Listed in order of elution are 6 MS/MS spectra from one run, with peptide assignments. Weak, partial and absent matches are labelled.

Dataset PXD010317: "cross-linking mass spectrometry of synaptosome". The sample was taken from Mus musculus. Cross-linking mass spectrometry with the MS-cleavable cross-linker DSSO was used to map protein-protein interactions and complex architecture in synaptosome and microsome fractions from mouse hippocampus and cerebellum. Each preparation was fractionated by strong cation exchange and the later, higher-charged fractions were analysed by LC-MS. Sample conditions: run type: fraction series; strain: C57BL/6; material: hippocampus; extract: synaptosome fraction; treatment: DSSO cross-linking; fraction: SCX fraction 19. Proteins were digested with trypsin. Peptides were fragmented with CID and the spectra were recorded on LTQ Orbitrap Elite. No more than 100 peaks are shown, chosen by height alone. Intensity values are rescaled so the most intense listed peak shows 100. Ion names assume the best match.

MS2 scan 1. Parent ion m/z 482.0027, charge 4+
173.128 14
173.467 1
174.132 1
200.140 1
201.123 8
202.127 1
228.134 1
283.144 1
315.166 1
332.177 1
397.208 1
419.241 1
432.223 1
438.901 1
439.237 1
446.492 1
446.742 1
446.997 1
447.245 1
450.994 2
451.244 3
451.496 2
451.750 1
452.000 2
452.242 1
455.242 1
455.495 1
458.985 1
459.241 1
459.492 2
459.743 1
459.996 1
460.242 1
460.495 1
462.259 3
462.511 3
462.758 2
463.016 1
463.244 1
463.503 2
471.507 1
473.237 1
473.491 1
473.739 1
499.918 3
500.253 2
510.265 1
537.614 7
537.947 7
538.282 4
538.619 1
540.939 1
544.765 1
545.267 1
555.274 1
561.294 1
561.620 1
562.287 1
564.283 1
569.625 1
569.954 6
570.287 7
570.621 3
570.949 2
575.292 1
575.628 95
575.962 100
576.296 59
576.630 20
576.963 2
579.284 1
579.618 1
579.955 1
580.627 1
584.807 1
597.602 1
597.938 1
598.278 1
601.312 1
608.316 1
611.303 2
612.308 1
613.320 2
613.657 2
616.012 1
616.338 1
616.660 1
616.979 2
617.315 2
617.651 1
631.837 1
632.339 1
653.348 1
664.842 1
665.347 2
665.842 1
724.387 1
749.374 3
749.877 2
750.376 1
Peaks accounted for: {"575.962": "y15^3+ iso1", "575.628": "y15^3+", "576.296": "y15^3+ iso2", "576.630": "y15^3+ iso3", "173.128": "a2", "201.123": "b2", "537.947": "y14^3+ iso1", "537.614": "y14^3+", "538.282": "y14^3+ iso2", "499.918": "y13^3+", "749.374": "y13^2+", "613.657": "y16^3+ iso1", "611.303": "y5", "500.253": "y13^3+ iso1", "749.877": "y13^2+ iso1", "613.320": "y16^3+", "438.901": "b12^3+", "439.237": "b12^3+ iso1", "174.132": "a2 iso1", "460.242": "y16^4+", "538.619": "y14^3+ iso3", "544.765": "b10^2+", "460.495": "y16^4+ iso1", "202.127": "b2 iso1", "750.376": "y13^2+ iso2", "397.208": "y3", "724.387": "y6", "612.308": "y5 iso1", "545.267": "b10^2+ iso1", "315.166": "b3", "584.807": "y10^2+", "601.312": "b11^2+", "228.134": "internal LN", "419.241": "y7^2+", "510.265": "b14^3+", "200.140": "internal LN-CO"}
Suggested sequence: SLNLNTNHGHILVDYSK
Conf.: more likely than not
Other possibilities: none
Observed mass: 1923.982 Da

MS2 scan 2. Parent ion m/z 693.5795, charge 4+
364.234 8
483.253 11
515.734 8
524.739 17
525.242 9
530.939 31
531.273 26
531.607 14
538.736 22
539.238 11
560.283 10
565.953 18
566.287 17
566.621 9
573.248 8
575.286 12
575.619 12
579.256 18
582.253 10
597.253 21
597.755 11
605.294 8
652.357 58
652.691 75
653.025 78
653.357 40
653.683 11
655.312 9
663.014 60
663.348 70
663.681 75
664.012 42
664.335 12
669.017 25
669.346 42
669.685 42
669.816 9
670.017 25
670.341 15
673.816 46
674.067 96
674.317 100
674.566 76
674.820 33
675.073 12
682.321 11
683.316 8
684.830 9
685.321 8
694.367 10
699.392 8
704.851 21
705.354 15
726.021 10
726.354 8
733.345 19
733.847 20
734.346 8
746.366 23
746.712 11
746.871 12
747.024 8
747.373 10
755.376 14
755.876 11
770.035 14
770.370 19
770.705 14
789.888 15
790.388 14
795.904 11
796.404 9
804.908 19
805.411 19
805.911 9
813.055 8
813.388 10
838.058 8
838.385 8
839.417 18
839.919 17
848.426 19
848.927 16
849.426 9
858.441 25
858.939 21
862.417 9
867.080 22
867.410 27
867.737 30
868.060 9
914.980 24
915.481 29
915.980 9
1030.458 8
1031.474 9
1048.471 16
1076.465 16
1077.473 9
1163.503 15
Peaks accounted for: {"746.366": "b14-H2O^2+", "538.736": "y11^2+", "704.851": "b13^2+", "804.908": "b15^2+", "805.411": "b15^2+ iso1", "848.426": "b16^2+", "579.256": "y6", "839.417": "b16-H2O^2+", "565.953": "b16^3+", "566.287": "b16^3+ iso1", "839.919": "b16-H2O^2+ iso1", "1076.465": "y11", "848.927": "b16^2+ iso1", "705.354": "b13^2+ iso1", "1163.503": "y12", "755.376": "b14^2+", "746.871": "b14-H2O^2+ iso1", "795.904": "b15-H2O^2+", "682.321": "y14^2+", "539.238": "y11^2+ iso1", "755.876": "b14^2+ iso1", "582.253": "y12^2+", "747.373": "b14-H2O^2+ iso2", "796.404": "b15-H2O^2+ iso1", "849.426": "b16^2+ iso2", "805.911": "b15^2+ iso2", "1031.474": "b20-H2O^2+", "566.621": "b16^3+ iso2", "1077.473": "y11 iso1", "655.312": "b12^2+", "573.248": "y12-H2O^2+"}
Suggested sequence: TNHIGHTGYLNTVTVSPDGS[Formyl]LC[Carbamidomethyl]ASGGK
Conf.: less likely
Other possibilities: TNHIGHTGYLNTVTVS[Formyl]PDGSLC[Carbamidomethyl]ASGGK (less likely)
Observed mass: 2770.289 Da

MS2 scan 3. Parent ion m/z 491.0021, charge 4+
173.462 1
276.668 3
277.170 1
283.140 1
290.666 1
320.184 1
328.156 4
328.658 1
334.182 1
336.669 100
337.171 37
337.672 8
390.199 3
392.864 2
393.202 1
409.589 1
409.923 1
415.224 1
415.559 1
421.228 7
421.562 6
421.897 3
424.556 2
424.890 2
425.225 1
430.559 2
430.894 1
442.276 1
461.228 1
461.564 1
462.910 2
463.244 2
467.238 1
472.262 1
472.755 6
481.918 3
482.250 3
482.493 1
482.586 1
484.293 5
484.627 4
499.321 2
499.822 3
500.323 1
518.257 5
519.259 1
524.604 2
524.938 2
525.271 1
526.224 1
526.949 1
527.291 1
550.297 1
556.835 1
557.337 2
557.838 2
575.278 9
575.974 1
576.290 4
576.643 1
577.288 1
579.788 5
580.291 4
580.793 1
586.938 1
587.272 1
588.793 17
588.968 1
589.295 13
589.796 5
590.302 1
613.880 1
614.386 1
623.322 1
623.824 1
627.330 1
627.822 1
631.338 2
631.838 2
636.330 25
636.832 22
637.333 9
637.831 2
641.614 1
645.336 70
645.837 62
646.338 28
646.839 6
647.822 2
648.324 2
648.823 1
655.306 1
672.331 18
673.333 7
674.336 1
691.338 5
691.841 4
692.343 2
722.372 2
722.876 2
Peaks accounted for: {"336.669": "y6^2+", "645.336": "b11^2+", "645.837": "b11^2+ iso1", "337.171": "y6^2+ iso1", "646.338": "b11^2+ iso2", "636.330": "b11-H2O^2+", "636.832": "b11-H2O^2+ iso1", "672.331": "y6", "588.793": "b10^2+", "589.295": "b10^2+ iso1", "575.278": "y5", "637.333": "b11-H2O^2+ iso2", "337.672": "y6^2+ iso2", "673.333": "y6 iso1", "646.839": "b11^2+ iso3", "691.338": "y13^2+", "518.257": "y4", "589.796": "b10^2+ iso2", "579.788": "b10-H2O^2+", "328.156": "y6-NH3^2+", "691.841": "y13^2+ iso1", "580.291": "b10-H2O^2+ iso1", "390.199": "y3", "482.250": "b13^3+ iso1", "481.918": "b13^3+", "647.822": "y12^2+", "692.343": "y13^2+ iso2", "524.604": "b14^3+", "524.938": "b14^3+ iso1", "637.831": "b11-H2O^2+ iso3", "462.910": "b12^3+", "430.559": "b11^3+", "463.244": "b12^3+ iso1", "722.876": "b13^2+ iso1", "722.372": "b13^2+", "392.864": "b10^3+", "648.324": "y12^2+ iso1", "674.336": "y6 iso2", "430.894": "b11^3+ iso1", "461.228": "y13^3+", "328.658": "y6-NH3^2+ iso1", "519.259": "y4 iso1", "334.182": "b5^2+", "283.140": "internal PGQ", "393.202": "b10^3+ iso1", "461.564": "y13^3+ iso1", "525.271": "b14^3+ iso2", "482.586": "b13^3+ iso2", "580.793": "b10-H2O^2+ iso2", "526.224": "internal PGQQD", "290.666": "b4^2+", "467.238": "b3", "590.302": "b10^2+ iso3", "648.823": "y12^2+ iso2", "655.306": "y6-NH3"}
Suggested sequence: YRFLSN[Deamidated]GHVTIPGQQDK
Conf.: highly likely
Other possibilities: none
Bonds covered: 8 of 16; Source protein: Myosin-9 (Myh9, Q8VDD5); Observed mass: 1959.979 Da

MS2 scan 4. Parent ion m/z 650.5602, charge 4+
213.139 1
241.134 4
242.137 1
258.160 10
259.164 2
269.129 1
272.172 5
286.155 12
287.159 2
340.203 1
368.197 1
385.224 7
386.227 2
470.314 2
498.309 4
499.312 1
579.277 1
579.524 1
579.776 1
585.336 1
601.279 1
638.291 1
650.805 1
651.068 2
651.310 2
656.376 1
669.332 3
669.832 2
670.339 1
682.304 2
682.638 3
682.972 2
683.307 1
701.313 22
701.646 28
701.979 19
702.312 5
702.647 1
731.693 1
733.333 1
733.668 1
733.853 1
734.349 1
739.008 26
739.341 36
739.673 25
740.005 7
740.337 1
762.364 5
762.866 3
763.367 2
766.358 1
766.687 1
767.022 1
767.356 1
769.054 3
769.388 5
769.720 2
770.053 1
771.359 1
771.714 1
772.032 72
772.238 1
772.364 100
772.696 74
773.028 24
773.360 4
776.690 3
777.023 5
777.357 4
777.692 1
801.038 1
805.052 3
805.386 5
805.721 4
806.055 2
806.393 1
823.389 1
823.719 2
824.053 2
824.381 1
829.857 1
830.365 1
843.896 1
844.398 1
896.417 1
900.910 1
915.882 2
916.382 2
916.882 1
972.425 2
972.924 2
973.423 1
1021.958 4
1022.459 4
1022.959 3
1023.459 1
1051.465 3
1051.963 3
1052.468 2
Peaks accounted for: {"772.364": "y21^3+ iso1", "772.696": "y21^3+ iso2", "772.032": "y21^3+", "739.341": "y20^3+ iso1", "701.646": "y19^3+ iso1", "739.008": "y20^3+", "739.673": "y20^3+ iso2", "773.028": "y21^3+ iso3", "701.313": "y19^3+", "701.979": "y19^3+ iso2", "286.155": "b2", "258.160": "a2", "740.005": "y20^3+ iso3", "385.224": "b3", "805.386": "y22^3+ iso1", "702.312": "y19^3+ iso3", "272.172": "y2", "777.023": "b21^3+ iso1", "762.364": "y14^2+", "805.721": "y22^3+ iso2", "777.357": "b21^3+ iso2", "498.309": "b4", "805.052": "y22^3+", "682.638": "y18^3+ iso1", "762.866": "y14^2+ iso1", "776.690": "b21^3+", "669.332": "y12^2+", "1051.963": "y19^2+ iso1", "1051.465": "y19^2+", "682.304": "y18^3+", "287.159": "b2 iso1", "763.367": "y14^2+ iso2", "669.832": "y12^2+ iso1", "682.972": "y18^3+ iso2", "972.425": "b17^2+", "972.924": "b17^2+ iso1", "470.314": "a4", "386.227": "b3 iso1", "806.055": "y22^3+ iso3", "1052.468": "y19^2+ iso2", "259.164": "a2 iso1", "777.692": "b21^3+ iso3", "499.312": "b4 iso1", "973.423": "b17^2+ iso2", "733.853": "y13^2+", "579.524": "y21^4+ iso1", "670.339": "y12^2+ iso2", "585.336": "y5", "579.277": "y21^4+", "734.349": "y13^2+ iso1", "843.896": "y15^2+", "656.376": "y6", "844.398": "y15^2+ iso1", "683.307": "y18^3+ iso3", "579.776": "y21^4+ iso2", "900.910": "y16^2+", "896.417": "b8-NH3"}
Suggested sequence: WVVIGDENYGEGSS[Formyl]REHAALEPR
Conf.: about even
Other possibilities: WVVIGDENYGEGS[Formyl]SREHAALEPR (about even)
Source protein: Aconitate hydratase, mitochondrial (Aco2, Q99KI0); Observed mass: 2598.212 Da

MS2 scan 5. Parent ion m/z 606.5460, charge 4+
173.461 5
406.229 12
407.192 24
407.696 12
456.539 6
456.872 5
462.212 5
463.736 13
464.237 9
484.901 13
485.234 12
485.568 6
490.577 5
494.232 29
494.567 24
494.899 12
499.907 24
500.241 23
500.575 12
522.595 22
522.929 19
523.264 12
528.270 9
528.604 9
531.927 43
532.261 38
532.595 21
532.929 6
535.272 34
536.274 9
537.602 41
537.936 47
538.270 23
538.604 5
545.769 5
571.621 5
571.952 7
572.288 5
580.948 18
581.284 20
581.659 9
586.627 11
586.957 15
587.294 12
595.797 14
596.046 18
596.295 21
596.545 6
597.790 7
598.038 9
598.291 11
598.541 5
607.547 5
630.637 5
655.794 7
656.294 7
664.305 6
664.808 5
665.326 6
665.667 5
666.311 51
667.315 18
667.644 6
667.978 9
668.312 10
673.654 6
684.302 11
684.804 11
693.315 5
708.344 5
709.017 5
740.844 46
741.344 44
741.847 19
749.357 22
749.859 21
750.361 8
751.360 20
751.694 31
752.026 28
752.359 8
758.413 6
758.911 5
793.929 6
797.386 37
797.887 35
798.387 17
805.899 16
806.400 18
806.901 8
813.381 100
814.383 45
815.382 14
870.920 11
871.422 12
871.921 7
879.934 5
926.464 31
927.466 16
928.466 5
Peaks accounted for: {"813.381": "y7", "666.311": "y6", "537.936": "b14^3+ iso1", "740.844": "b13-NH3^2+", "814.383": "y7 iso1", "741.344": "b13-NH3^2+ iso1", "537.602": "b14^3+", "797.386": "b14-NH3^2+", "797.887": "b14-NH3^2+ iso1", "535.272": "y5", "751.694": "y20^3+ iso1", "926.464": "y8", "752.026": "y20^3+ iso2", "407.192": "y7^2+", "499.907": "b13^3+", "538.270": "b14^3+ iso2", "500.241": "b13^3+ iso1", "749.357": "b13^2+", "749.859": "b13^2+ iso1", "751.360": "y20^3+", "741.847": "b13-NH3^2+ iso2", "667.315": "y6 iso1", "806.400": "b14^2+ iso1", "798.387": "b14-NH3^2+ iso2", "805.899": "b14^2+", "927.466": "y8 iso1", "586.957": "b15^3+ iso1", "815.382": "y7 iso2", "463.736": "y8^2+", "587.294": "b15^3+ iso2", "871.422": "b15-NH3^2+ iso1", "500.575": "b13^3+ iso2", "407.696": "y7^2+ iso1", "406.229": "y4", "684.302": "b12-NH3^2+", "586.627": "b15^3+", "870.920": "b15-NH3^2+", "684.804": "b12-NH3^2+ iso1", "536.274": "y5 iso1", "464.237": "y8^2+ iso1", "750.361": "b13^2+ iso2", "752.359": "y20^3+ iso3", "806.901": "b14^2+ iso2", "871.921": "b15-NH3^2+ iso2", "656.294": "b11-NH3^2+ iso1", "655.794": "b11-NH3^2+", "664.305": "b11^2+", "665.326": "y18^3+", "538.604": "b14^3+ iso3", "928.466": "y8 iso2", "462.212": "b12^3+", "664.808": "b11^2+ iso1", "708.344": "y19^3+", "665.667": "y18^3+ iso1"}
Suggested sequence: K[Carbamyl]EEGEAFAREHGLIFMETSAK
Conf.: more likely than not
Other possibilities: [Carbamyl]-KEEGEAFAREHGLIFMETSAK (less likely)
Observed mass: 2422.155 Da

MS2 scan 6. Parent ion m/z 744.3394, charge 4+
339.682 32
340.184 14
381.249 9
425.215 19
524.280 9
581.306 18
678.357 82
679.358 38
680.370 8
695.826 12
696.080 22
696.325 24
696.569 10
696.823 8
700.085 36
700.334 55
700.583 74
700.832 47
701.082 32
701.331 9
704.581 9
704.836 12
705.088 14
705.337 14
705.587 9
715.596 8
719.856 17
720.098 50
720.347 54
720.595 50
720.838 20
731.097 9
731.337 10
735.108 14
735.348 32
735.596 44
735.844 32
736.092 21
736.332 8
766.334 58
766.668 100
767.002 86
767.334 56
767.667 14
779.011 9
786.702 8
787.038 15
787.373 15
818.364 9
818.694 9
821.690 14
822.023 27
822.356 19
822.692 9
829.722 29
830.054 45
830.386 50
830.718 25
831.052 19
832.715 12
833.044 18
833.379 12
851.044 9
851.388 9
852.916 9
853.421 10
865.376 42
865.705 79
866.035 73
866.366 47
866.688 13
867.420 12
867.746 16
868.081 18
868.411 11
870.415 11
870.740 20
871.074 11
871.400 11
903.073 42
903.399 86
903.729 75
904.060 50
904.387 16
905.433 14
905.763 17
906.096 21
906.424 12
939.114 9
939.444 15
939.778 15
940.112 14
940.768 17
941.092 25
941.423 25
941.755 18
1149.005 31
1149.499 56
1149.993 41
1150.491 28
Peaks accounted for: {"766.668": "b19^3+ iso1", "903.399": "y22^3+ iso1", "767.002": "b19^3+ iso2", "678.357": "y6", "865.705": "y21^3+ iso1", "903.729": "y22^3+ iso2", "866.035": "y21^3+ iso2", "766.334": "b19^3+", "1149.499": "b19^2+ iso1", "767.334": "b19^3+ iso3", "904.060": "y22^3+ iso3", "866.366": "y21^3+ iso3", "865.376": "y21^3+", "903.073": "y22^3+", "1149.993": "b19^2+ iso2", "679.358": "y6 iso1", "339.682": "y6^2+", "1149.005": "b19^2+", "1150.491": "b19^2+ iso3", "822.023": "y20^3+ iso1", "822.356": "y20^3+ iso2", "425.215": "y3", "581.306": "y5", "719.856": "precursor-H3PO4^4+", "940.768": "y23^3+", "340.184": "y6^2+ iso1", "821.690": "y20^3+", "870.415": "b14^2+", "381.249": "b4", "524.280": "y4", "822.692": "y20^3+ iso3"}
Suggested sequence: GPILMELQTYRY[Phospho]HGHSMSDPGVSYR
Conf.: about even
Other possibilities: GPILMELQTY[Phospho]RYHGHSMSDPGVSYR (less likely); GPILMELQTYRYHGHS[Phospho]MSDPGVSYR (less likely)
Source protein: Pyruvate dehydrogenase E1 component subunit alpha, somatic form, mitochondrial (Pdha1, P35486); Observed mass: 2973.328 Da